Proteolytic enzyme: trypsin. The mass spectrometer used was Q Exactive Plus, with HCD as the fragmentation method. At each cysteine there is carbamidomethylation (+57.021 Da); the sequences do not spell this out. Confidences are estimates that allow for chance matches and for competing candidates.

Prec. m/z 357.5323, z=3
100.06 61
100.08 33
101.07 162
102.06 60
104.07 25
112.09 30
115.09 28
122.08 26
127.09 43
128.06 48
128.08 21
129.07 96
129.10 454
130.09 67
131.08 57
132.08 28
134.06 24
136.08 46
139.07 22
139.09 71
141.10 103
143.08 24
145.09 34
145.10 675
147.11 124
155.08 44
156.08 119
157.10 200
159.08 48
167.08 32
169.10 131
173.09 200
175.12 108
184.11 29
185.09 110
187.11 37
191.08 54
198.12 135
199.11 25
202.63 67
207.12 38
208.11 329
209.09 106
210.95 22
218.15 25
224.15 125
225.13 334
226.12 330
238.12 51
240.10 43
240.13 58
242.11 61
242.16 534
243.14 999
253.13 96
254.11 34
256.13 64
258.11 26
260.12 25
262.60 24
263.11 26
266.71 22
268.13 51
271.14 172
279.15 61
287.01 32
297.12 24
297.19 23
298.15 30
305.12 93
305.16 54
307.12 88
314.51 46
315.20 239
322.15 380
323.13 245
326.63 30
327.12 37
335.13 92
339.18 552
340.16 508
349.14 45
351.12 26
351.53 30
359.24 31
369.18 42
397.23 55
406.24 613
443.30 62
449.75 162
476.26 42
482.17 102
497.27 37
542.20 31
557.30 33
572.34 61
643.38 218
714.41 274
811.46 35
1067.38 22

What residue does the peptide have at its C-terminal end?
Residue: lysine (K).

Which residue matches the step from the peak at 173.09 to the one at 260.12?
Spacing 87.03 -> serine (S), residue mass 87.03.

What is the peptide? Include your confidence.
TASPAAEKPAK
Confidence: 99%

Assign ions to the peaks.
147.11 y1; 218.15 y2; 315.20 y3; 443.30 y4; 572.34 y5; 643.38 y6; 714.41 y7; 811.46 y8; 406.24 y8++; 449.75 y9++; 173.09 b2; 260.12 b3; 129.10 y1-H2O; 130.09 y1-NH3; 297.19 y3-H2O; 397.23 y8-H2O++; 476.26 y10-H2O++; 155.08 b2-H2O; 242.11 b3-H2O; 145.10 a2; 351.53 prec-H2O+++; 238.12 internal-ASP-H2O; 240.13 internal-PAA; 256.13 internal-ASP; 369.18 internal-PAAE; 497.27 internal-PAAEK; 102.06 imm E

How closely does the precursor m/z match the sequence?
We calculate m/z 357.5329, so the error is -1.6 ppm.

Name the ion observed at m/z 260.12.
m/z 260.12 is labelled b3, which refers to the first 3 residues (TAS), charge 1+.

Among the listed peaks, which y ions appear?
y1, y2, y3, y4, y5, y6, y7, y8 and y9.